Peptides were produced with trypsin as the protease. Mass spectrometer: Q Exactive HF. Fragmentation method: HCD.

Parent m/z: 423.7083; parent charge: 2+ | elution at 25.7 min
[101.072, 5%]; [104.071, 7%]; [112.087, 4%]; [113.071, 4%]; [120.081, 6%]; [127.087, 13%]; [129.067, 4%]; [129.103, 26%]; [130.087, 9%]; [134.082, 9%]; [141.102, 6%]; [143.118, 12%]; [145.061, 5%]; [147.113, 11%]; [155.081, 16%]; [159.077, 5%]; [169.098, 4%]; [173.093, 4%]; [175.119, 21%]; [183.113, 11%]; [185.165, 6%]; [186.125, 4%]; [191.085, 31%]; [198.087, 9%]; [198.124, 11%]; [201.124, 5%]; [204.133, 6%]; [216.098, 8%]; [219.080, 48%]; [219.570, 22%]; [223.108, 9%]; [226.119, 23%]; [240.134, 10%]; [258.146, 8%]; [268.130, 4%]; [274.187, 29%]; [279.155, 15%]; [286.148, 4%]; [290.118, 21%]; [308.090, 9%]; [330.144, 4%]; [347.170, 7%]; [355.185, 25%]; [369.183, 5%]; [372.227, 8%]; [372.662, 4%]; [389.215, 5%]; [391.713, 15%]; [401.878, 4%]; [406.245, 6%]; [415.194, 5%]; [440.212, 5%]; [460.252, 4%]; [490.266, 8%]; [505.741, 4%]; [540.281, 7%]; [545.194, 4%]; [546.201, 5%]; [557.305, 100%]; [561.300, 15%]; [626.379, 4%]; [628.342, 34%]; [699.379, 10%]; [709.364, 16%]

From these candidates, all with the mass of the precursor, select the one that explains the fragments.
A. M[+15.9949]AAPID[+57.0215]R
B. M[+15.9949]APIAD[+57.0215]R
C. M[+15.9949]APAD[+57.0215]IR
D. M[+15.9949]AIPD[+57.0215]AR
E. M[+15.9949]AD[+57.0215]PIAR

Choice A, M[+15.9949]AAPID[+57.0215]R. b and y ions that find a matching peak: 9 for A, 5 for B, 5 for C, 4 for D and 4 for E.

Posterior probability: 90%
Marked peaks: y4 557.31; b2 219.08; y5 628.34; a2 191.09; b3-CH4SO 226.12; b3 290.12; y1 175.12; b2-CH4SO 155.08; y4^2 279.16; prec-CH4SO^2 391.71; y6 699.38; internal-AAP 240.13; y2 347.17; y4-NH3 540.28; internal-AP-CO 141.10; prec-NH3^2 415.19; y2-NH3 330.14; y3 460.25; internal-AP 169.10; imm. R-NH3 112.09